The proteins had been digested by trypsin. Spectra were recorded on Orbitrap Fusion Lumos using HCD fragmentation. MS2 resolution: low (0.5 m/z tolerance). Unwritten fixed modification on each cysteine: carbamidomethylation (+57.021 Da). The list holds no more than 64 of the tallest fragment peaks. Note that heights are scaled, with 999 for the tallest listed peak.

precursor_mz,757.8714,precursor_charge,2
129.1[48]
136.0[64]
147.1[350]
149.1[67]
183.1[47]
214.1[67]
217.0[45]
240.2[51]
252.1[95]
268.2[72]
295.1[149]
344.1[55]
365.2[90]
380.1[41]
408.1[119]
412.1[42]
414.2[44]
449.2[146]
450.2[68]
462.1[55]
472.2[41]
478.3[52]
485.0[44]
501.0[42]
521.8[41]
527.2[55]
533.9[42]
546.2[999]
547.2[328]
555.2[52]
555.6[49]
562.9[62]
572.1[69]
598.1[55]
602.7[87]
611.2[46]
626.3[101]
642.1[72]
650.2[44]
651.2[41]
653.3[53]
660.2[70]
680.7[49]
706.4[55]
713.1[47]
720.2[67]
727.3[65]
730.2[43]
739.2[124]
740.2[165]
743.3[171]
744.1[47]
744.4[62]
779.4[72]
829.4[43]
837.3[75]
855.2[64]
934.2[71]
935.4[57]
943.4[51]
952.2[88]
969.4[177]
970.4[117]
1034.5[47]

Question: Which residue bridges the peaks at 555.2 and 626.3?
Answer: The gap equals 71.1 and corresponds to alanine (A), which has a residue mass of 71.0.

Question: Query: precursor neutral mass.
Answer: Take the m/z, subtract 1.00728, multiply what remains by 2, and you get 1513.728 Da.

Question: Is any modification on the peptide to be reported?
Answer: Yes, the peptide carries oxidation on M2.

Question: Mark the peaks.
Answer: 449.2 [y4]; 546.2 [y5]; 660.2 [y6]; 408.1 [b3]; 555.2 [b4]; 626.3 [b5]; 727.3 [b6]; 969.4 [b8]; 943.4 [y9-17]; 837.3 [b7-18]; 952.2 [b8-17]; 380.1 [a3]; 527.2 [a4]; 295.1 [y2 or b2]; 136.0 [imm Y]; 547.2 [y5 M+1]; 970.4 [b8 M+1]

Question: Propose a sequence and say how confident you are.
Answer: FM[Oxidation]LFATQNPPGLY (0.99)

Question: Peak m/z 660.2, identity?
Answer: Assignment for m/z 660.2: y6, i.e. the last 6 residues (NPPGLY), charge 1+.